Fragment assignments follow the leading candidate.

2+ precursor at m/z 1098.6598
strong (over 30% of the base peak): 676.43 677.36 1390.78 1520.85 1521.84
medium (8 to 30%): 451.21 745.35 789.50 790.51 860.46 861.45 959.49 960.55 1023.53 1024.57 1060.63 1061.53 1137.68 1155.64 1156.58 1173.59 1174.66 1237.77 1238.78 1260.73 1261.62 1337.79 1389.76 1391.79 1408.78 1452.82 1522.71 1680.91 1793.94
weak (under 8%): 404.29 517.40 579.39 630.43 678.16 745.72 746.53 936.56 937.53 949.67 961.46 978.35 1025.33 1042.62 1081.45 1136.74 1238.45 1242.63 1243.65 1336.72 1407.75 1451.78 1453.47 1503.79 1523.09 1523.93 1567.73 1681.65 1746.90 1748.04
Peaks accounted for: b1+ (404.29), y1+ (451.21), b2+ (517.40), y3+ (579.39), b3+ (630.43), y4+ (676.43), y4+ isotope (677.36), b4+ (745.35), y5+ (789.50), y5+ isotope (790.51), b5+ (860.46), y6+ (936.56), b6+ (959.49), b6+ isotope (960.55), y7+ (1023.53), b7-H2O+ (1042.62), b7+ (1060.63), b7+ isotope (1061.53), y8+ (1136.74), b8-H2O+ (1155.64), b8+ (1173.59), y9+ (1237.77), b9-H2O+ (1242.63), b9-NH3+ (1243.65), b9+ (1260.73), b9+ isotope (1261.62), y10+ (1336.72), b10-H2O+ (1389.76), b10-NH3+ (1390.78), b10-NH3+ isotope (1391.79), b10+ (1407.75), y11+ (1451.78), b11-NH3+ (1503.79), b11+ (1520.85)
Candidate: [TMTpro]-VILDDVTLSFLPGAK[TMTpro] 99%
PTMs: a TMTpro tag on the N-terminus and a TMTpro tag on K15 | Precursor mass error: -0.5 ppm | Intensity explained: 61% | Bonds covered: 13 of 14 | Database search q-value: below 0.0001 | Protein match: Energy-dependent translational throttle protein EttA (ettA, A0A291Q8M3) | Residues: 19-33 | Organism: Streptomyces formicae | Neutral mass: 2195.305 Da | Order taken from the database: G13-A14

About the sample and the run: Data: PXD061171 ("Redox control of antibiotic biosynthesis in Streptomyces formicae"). Source organism: Streptomyces formicae. Sample conditions: material: whole-cell biomass; medium: SFM agar; time: 5 days growth. The peptides come from proteins digested with trypsin. Acquired on Orbitrap Eclipse with CID. The fragment scans are low resolution (about ±0.5 m/z).